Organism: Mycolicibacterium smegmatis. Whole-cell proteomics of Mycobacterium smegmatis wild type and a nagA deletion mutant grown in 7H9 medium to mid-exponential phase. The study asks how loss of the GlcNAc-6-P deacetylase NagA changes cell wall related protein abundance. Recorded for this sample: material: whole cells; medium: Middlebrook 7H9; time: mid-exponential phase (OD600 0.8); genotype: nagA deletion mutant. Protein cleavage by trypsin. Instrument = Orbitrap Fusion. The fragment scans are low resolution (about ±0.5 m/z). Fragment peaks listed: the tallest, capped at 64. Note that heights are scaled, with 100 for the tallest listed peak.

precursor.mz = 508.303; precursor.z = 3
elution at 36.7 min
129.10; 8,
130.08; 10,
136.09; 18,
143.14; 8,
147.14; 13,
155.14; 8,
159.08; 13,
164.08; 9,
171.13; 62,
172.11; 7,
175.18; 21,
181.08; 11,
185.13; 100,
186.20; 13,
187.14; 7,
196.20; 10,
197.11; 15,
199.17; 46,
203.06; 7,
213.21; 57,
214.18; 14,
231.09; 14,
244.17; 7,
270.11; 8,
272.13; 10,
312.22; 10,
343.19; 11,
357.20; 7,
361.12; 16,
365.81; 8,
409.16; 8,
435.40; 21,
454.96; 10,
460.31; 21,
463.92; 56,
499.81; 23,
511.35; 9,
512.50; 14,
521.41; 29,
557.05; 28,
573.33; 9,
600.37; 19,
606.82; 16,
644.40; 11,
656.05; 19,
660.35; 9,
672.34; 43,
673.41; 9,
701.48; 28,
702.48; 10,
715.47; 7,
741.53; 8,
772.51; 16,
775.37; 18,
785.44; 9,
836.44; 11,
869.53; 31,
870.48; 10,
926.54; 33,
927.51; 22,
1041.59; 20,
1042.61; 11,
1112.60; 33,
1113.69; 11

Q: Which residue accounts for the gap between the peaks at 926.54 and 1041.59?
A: The spacing of 115.05 matches aspartate (D), whose residue mass is 115.03.

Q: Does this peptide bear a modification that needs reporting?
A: Modifications to report: none.

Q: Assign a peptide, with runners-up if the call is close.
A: LVVVADGPATSRPLK
Confidence: 99%
Not ruled out: none close

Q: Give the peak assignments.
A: y1-18 at 129.10; y1-17 at 130.08; y1 at 147.14; a2 at 185.13; b2 at 213.21; b3 at 312.22; y3 at 357.20; y8(2+) at 435.40; y9-18(2+) at 454.96; y9(2+) at 463.92; y10(2+) at 521.41; y11(2+) at 557.05; y5 at 600.37; y12(2+) at 606.82; y13(2+) at 656.05; y6 at 701.48; y6 M+1 at 702.48; y7 at 772.51; y8 at 869.53; y8 M+1 at 870.48; y9 at 926.54; y9 M+1 at 927.51; y10 at 1041.59; y10 M+1 at 1042.61; y11 at 1112.60; y11 M+1 at 1113.69

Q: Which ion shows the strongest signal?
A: The signal at m/z 185.13 corresponds to a2, namely the first 2 residues (LV), charge 1+, minus CO.

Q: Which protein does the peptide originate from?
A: Anti-sigma factor antagonist (MSMEG_6127, A0R5B0), residues 82 to 96.

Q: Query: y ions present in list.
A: y1, y3, y5, y6, y7, y8, y9, y10, y11, y12 and y13.

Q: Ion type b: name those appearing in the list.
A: b2 and b3.